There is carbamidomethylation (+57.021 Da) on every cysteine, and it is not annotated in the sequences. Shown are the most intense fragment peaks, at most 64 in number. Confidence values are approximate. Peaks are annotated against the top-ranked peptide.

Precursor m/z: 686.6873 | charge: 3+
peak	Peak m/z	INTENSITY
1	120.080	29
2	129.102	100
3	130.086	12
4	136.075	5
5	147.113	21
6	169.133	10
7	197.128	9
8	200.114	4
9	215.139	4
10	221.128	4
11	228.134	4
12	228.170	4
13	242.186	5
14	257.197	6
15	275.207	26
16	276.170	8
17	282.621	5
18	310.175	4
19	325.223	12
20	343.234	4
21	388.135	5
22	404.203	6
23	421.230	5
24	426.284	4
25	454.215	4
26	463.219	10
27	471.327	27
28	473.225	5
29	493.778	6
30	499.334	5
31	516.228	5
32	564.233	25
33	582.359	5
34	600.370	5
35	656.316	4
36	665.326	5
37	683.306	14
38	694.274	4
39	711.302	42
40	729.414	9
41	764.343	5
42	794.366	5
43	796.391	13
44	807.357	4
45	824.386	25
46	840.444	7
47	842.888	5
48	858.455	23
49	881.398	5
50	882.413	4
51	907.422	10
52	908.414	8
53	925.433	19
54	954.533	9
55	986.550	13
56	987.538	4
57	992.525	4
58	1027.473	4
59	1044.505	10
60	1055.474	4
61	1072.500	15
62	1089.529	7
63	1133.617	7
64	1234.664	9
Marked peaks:
y1 147.113
y2 275.207
y4 471.327
y5 600.370
y6 729.414
y7 858.455
y8 986.550
y8 2+ 493.778
y9 1133.617
y10 1234.664
b1 200.114
b3 404.203
b4 564.233
b4 2+ 282.621
b5 711.302
b6 824.386
b7 925.433
b7 2+ 463.219
b8 1072.500
b10 2+ 665.326
b12 2+ 794.366
b13 2+ 842.888
y1-H2O 129.102
y1-NH3 130.086
y2-H2O 257.197
y5-H2O 582.359
y7-H2O 840.444
b5-NH3 694.274
b6-NH3 807.357
b7-H2O 907.422
b7-NH3 908.414
b7-H2O 2+ 454.215
b8-NH3 1055.474
b10-H2O 2+ 656.316
a5 683.306
a6 796.391
a8 1044.505
internal PV-CO 169.133
internal PV 197.128
internal IT 215.139
internal VK 228.170
internal FK 276.170
internal PVK 325.223
internal EEE 388.135
internal KEEE 516.228
Imm-F 120.080
Possible sequences:
#1 [Carbamyl]-RGFCFITFKEEEPVKK, probability 99%
Bonds covered: 14 of 15; Protein match: Heterogeneous nuclear ribonucleoprotein D0 (HNRNPD, Q14103); Precursor neutral mass: 2057.040 Da; Residues the ladder does not order: G2-F3

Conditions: The material is from Homo sapiens. Conditions of this sample: clinical group: histologically normal; time: fetal; material: testis; extract: basic reversed-phase peptide fractionation; method: basic reversed-phase fractionation, LTQ Orbitrap Elite; fraction: 23. Protease: trypsin. The fragmentation method was HCD.